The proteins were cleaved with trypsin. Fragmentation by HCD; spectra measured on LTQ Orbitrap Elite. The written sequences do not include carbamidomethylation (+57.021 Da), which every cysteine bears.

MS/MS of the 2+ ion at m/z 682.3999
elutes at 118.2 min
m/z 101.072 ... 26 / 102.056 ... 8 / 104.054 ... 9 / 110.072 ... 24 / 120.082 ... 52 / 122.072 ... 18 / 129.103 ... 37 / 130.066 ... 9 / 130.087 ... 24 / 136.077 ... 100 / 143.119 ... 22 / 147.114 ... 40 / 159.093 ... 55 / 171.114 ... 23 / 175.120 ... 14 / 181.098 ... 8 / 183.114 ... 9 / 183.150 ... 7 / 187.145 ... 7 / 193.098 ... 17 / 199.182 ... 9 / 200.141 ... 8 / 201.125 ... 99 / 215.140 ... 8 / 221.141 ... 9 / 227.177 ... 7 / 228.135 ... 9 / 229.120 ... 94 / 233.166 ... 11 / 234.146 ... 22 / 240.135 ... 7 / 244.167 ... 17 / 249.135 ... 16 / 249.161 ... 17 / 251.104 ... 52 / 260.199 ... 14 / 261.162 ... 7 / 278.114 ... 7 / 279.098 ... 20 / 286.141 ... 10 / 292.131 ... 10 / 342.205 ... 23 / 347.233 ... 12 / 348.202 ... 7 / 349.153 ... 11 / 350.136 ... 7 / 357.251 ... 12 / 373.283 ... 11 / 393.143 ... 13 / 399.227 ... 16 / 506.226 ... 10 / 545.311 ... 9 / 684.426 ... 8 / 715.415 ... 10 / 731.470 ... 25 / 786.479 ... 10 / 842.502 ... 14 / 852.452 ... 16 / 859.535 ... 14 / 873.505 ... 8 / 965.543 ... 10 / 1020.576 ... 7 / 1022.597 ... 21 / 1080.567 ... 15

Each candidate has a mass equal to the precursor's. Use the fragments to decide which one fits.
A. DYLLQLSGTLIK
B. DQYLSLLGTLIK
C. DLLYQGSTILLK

Final answer: C, DLLYQGSTILLK.

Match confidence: high
Fragment ions: 136.077 (imm(Y)), 201.125 (a2), 229.120 (b2), 147.114 (y1), 129.103 (y1-H2O), 101.072 (imm(Q)), 731.470 (y7), 130.087 (y1-NH3), 342.205 (b3), 1022.597 (y9), 842.502 (y8-NH3), 260.199 (y2), 859.535 (y8), 373.283 (y3), 349.153 (internal-YQG)
Likely also present: LGIDINDYIISK, 2+, precursor 682.38. Ions: 171.114 (b2), 234.146 (y2), 347.233 (y3), 399.227 (b4), 852.452 (y7), 965.543 (y8), 1080.567 (y9)